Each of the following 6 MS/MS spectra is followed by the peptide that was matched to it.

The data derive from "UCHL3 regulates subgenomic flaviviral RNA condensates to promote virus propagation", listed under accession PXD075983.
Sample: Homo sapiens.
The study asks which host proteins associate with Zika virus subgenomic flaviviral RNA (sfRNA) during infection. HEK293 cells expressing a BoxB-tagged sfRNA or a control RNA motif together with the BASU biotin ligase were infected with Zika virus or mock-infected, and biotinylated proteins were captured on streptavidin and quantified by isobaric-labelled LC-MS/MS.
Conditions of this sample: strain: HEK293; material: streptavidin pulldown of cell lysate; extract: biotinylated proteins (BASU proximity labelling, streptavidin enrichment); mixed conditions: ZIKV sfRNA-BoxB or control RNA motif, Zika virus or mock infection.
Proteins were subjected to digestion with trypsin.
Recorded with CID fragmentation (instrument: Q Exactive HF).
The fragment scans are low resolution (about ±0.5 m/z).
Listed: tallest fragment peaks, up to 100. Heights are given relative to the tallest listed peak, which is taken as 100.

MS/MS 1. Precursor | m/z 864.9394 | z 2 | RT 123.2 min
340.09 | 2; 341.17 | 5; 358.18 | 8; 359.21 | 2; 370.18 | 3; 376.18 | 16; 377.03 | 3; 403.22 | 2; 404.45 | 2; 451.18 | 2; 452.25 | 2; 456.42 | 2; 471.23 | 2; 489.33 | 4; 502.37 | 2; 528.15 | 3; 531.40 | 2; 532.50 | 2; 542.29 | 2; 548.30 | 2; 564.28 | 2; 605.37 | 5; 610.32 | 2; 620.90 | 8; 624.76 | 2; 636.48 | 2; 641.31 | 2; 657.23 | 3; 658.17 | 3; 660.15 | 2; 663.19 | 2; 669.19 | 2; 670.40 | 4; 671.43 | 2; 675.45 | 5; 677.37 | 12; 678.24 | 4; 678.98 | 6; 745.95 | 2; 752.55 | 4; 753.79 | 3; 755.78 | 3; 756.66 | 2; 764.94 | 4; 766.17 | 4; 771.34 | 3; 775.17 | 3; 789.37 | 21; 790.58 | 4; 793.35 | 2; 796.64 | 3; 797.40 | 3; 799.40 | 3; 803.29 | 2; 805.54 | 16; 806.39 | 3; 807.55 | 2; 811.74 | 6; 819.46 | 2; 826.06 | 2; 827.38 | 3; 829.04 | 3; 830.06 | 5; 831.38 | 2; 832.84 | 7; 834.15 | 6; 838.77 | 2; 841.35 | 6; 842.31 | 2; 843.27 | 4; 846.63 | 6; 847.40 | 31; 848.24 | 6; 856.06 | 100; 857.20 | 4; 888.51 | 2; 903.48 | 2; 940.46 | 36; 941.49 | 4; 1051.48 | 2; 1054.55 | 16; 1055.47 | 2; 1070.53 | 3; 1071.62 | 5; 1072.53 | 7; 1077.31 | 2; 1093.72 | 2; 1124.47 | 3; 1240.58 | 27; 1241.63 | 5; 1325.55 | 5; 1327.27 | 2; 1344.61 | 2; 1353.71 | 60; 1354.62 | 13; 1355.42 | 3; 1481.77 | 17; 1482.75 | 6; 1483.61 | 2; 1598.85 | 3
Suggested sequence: [TMTpro]-VC[Carbamidomethyl]NYVNWIQQT (99%)
Mods: a TMTpro tag on the N-terminus and carbamidomethylation on C2
Calculated monoisotopic mass: 1727.8626 Da
Explained intensity: 56%
Source protein: Trypsin (P00761)
Position in protein: 217-227
Species: Sus scrofa
Measured neutral mass: 1727.864 Da
Ion assignments:
y3-H2O: 358.18
y3: 376.18
y3 13C: 377.03
y4: 489.33
y5: 675.45
y6-H2O: 771.34
y6: 789.37
b4: 841.35
b4 13C: 842.31
prec-H2O^2: 856.06
y7: 888.51
b5: 940.46
b5 13C: 941.49
b6: 1054.55
b6 13C: 1055.47
b7: 1240.58
b7 13C: 1241.63
y10: 1325.55
b8: 1353.71
b8 13C: 1354.62
b9: 1481.77
b9 13C: 1482.75

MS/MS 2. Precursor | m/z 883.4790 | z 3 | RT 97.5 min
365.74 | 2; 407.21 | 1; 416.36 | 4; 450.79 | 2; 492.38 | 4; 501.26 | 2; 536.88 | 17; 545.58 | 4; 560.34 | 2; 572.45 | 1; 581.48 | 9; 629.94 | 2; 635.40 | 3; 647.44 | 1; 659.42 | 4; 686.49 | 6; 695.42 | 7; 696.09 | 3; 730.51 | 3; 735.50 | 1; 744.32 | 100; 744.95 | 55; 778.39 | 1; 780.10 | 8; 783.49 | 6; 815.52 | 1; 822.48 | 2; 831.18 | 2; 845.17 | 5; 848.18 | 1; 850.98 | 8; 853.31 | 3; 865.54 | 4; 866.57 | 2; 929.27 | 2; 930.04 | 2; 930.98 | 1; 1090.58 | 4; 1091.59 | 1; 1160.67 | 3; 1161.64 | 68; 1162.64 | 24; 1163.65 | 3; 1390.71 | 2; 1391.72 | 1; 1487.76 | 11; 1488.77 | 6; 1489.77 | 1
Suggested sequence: [TMTpro]-SPAVATSTAAPPPPSS[Phospho]PLPSK[TMTpro] (85%) / [TMTpro]-SPAVATSTAAPPPPS[Phospho]SPLPSK[TMTpro] (15%)
Localization is not certain.
Mods: a TMTpro tag on the N-terminus, phosphorylation on S16 and a TMTpro tag on K21
Calculated monoisotopic mass: 2647.4119 Da
Explained intensity: 67%
Source protein: Ubiquitin-associated protein 2-like (UBAP2L, Q14157)
Position in protein: 439-459
Species: Homo sapiens
Measured neutral mass: 2647.415 Da
Ion assignments, assuming the first:
y7-H3PO4^2: 501.26
b9-H2O^2: 536.88
b3: 560.34
b10^2: 581.48
y3: 635.40
b4: 659.42
y11-H3PO4^2: 695.42
y11^2: 744.32
y12^2: 780.10
b16-H3PO4^2: 853.31
b9: 1090.58
b9 13C: 1091.59
b10: 1161.64
b10 13C: 1162.64
y10: 1390.71
y10 13C: 1391.72
y11: 1487.76
y11 13C: 1488.77

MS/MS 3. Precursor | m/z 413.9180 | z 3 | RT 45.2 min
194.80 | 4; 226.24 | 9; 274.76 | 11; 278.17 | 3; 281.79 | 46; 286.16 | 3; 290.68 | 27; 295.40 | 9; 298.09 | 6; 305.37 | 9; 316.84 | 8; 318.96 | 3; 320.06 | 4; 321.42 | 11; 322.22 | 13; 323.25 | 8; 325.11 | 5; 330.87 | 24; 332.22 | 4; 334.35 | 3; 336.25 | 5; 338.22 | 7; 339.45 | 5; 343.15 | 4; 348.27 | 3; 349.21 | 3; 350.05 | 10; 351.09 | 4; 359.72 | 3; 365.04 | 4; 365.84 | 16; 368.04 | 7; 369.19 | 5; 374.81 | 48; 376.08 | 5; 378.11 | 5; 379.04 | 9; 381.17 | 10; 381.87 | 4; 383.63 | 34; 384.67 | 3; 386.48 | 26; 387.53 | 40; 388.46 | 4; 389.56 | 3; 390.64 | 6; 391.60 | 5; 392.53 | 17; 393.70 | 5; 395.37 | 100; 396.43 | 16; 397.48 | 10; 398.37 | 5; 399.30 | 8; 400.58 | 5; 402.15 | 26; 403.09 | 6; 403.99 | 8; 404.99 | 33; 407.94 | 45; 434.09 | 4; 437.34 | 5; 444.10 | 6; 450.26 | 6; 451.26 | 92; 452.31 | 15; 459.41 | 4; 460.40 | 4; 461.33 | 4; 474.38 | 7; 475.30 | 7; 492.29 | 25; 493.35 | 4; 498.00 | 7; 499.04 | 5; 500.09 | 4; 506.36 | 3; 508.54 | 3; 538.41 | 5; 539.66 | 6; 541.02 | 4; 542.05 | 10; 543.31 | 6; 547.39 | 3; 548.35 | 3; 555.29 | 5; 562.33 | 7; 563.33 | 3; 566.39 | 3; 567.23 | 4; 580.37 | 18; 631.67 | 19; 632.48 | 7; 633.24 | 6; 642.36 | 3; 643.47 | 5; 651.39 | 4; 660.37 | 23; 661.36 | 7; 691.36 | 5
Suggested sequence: QHILPAEK[TMTpro] (90%)
Mods: a TMTpro tag on K8
Calculated monoisotopic mass: 1238.7308 Da
Explained intensity: 41%
Source protein: Acyl-CoA dehydrogenase family member 11 (ACAD11, Q709F0)
Position in protein: 392-399
Species: Homo sapiens
Measured neutral mass: 1238.732 Da
Ion assignments:
y1^2: 226.24
y2^2: 290.68
b5^2: 295.40
b6^2: 330.87
y4^2: 374.81
b3: 379.04
b7^2: 395.37
prec-H2O^3: 407.94
y1: 451.26
y1 13C: 452.31
b4: 492.29
b4 13C: 493.35
y2: 580.37
y3: 651.39
b6: 660.37
b6 13C: 661.36

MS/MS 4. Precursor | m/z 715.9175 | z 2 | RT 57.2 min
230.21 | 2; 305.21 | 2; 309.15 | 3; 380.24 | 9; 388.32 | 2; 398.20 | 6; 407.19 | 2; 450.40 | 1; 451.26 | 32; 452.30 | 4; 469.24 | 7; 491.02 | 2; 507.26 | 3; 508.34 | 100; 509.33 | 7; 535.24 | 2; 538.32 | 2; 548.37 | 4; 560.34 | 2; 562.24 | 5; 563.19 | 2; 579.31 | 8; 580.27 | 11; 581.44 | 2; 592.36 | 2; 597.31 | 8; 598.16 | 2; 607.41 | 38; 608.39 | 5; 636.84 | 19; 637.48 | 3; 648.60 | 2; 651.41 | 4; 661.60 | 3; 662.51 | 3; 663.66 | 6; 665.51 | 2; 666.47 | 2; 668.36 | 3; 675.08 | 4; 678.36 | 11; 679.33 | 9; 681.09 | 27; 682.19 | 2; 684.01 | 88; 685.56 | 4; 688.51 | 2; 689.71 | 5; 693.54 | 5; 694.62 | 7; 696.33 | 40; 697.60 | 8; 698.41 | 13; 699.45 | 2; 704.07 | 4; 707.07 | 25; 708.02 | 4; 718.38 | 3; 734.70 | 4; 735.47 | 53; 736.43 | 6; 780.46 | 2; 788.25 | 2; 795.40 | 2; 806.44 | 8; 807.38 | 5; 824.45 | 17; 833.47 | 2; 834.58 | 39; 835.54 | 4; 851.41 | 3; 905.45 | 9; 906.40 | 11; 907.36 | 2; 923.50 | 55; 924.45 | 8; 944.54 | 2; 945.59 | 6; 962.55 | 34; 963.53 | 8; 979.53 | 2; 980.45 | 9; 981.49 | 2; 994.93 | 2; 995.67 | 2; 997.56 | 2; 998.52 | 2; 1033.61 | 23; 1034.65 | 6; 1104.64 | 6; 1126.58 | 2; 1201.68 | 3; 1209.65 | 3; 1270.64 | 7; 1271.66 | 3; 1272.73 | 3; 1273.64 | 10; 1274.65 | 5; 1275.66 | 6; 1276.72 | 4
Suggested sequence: TGPAAAQVQVGK[TMTpro] (99%)
Mods: a TMTpro tag on K12
Calculated monoisotopic mass: 1429.8214 Da
Explained intensity: 67%
Source protein: Treacle protein (TCOF1, Q13428)
Position in protein: 459-470
Species: Homo sapiens
Measured neutral mass: 1429.820 Da
Ion assignments:
b4-H2O: 309.15
b5-H2O: 380.24
b5: 398.20
y1: 451.26
y1 13C: 452.30
b6: 469.24
y2: 508.34
y2 13C: 509.33
b7-H2O: 579.31
b7-NH3: 580.27
b7-NH3 13C: 581.44
b7: 597.31
b7 13C: 598.16
y3: 607.41
y3 13C: 608.39
y10^2: 636.84
a8: 668.36
b8-H2O: 678.36
b8: 696.33
prec-H2O^2: 707.07
y4-NH3: 718.38
y4: 735.47
y4 13C: 736.43
b9-H2O: 806.44
b9: 824.45
y5: 834.58
y5 13C: 835.54
b10-H2O: 905.45
b10-NH3: 906.40
b10-NH3 13C: 907.36
b10: 923.50
b10 13C: 924.45
y6-NH3: 945.59
y6: 962.55
b11: 980.45
b11 13C: 981.49
y7: 1033.61
y7 13C: 1034.65
y8: 1104.64

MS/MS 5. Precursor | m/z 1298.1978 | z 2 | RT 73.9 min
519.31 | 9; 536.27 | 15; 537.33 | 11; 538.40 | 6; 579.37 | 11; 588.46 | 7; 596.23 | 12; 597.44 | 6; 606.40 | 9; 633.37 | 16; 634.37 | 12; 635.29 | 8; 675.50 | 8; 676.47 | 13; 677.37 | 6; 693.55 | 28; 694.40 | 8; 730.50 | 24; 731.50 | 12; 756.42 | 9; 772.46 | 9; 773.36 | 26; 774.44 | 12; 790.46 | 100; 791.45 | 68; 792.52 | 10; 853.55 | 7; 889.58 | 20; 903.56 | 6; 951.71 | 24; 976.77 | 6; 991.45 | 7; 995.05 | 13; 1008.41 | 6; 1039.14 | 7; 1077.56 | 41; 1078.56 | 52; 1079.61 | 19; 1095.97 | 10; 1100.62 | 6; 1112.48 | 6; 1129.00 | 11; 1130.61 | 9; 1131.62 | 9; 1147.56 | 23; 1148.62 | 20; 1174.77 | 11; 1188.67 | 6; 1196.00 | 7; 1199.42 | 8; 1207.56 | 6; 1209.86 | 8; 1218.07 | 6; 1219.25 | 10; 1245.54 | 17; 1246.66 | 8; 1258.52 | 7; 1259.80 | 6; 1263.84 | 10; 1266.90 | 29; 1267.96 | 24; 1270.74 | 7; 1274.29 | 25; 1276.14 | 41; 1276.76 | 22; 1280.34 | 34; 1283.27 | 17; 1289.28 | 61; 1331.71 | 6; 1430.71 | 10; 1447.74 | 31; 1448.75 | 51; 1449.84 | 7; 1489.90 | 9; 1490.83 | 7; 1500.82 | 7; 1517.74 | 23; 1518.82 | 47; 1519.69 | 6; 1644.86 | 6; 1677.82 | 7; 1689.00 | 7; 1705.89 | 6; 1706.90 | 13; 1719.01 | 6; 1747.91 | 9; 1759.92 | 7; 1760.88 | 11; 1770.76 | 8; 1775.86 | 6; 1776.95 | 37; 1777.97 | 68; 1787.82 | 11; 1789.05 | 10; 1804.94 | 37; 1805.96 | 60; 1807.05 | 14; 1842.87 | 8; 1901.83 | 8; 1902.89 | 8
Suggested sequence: [TMTpro]-TLSSPSNRPSGETSVPPPPAVGR picked at isotope +1 (99%)
Mods: a TMTpro tag on the N-terminus
Calculated monoisotopic mass: 2593.3785 Da
Explained intensity: 29%
Source protein: Ataxin-2-like protein (ATXN2L, Q8WWM7)
Position in protein: 421-443
Species: Homo sapiens
Measured neutral mass: 2594.381 Da (M+1 peak)
Ion assignments:
b2: 519.31
y6-NH3: 579.37
b3-H2O: 588.46
y6: 596.23
b3: 606.40
y7 or b4: 693.55
b5-H2O or y8-H2O: 772.46
y8 or b5: 790.46
y9: 889.58
y19^2 or b16^2: 951.71
b7: 991.45
y20^2: 995.05
y11: 1077.56
b8-NH3: 1130.61
b8: 1147.56
b8 13C: 1148.62
y12-H2O: 1188.67
b10: 1331.71
y15-NH3: 1430.71
y15: 1447.74
b12-NH3: 1500.82
b12: 1517.74
a14: 1677.82
b14: 1705.89
b15-NH3 or y18-NH3: 1787.82
y18: 1804.94

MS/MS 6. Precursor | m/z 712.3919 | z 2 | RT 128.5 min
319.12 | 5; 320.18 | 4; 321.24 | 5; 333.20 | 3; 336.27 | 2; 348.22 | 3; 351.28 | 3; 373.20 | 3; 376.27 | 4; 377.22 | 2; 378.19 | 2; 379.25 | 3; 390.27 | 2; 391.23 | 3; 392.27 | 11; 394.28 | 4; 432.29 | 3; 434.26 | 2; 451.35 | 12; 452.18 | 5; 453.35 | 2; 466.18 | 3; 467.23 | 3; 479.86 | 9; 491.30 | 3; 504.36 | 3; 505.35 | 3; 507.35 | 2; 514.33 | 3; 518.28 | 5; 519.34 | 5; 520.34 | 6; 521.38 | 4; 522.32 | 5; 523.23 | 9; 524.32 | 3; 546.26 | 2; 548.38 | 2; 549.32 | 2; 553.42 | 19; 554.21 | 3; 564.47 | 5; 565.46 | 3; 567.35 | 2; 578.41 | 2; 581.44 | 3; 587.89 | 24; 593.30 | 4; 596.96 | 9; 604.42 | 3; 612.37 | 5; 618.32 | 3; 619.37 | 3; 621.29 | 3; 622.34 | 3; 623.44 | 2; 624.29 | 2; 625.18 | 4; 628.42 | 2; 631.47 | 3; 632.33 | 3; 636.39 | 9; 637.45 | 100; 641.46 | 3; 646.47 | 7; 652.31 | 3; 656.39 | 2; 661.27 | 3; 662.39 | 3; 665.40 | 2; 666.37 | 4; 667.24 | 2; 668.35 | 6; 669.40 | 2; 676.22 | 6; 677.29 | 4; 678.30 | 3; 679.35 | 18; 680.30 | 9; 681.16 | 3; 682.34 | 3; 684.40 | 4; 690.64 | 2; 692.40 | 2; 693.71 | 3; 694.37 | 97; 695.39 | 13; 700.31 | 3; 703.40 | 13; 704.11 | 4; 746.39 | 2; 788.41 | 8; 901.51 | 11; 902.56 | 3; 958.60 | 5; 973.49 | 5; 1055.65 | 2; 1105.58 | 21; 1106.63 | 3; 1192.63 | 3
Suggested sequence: [TMTpro]-ADPSLLGFSVN (99%)
Mods: a TMTpro tag on the N-terminus
Calculated monoisotopic mass: 1422.7679 Da
Explained intensity: 16%
Source protein: GRB10-interacting GYF protein 2 (GIGYF2, Q6Y7W6)
Position in protein: 1272-1282
Species: Homo sapiens
Measured neutral mass: 1422.769 Da
Ion assignments:
y3: 319.12
a1: 348.22
b1: 376.27
y4: 466.18
b2: 491.30
y5: 523.23
y5 13C: 524.32
y6-H2O: 618.32
y6: 636.39
prec-H2O^2: 703.40
b5: 788.41
b6: 901.51
b6 13C: 902.56
b7: 958.60
b8: 1105.58
b8 13C: 1106.63
b9: 1192.63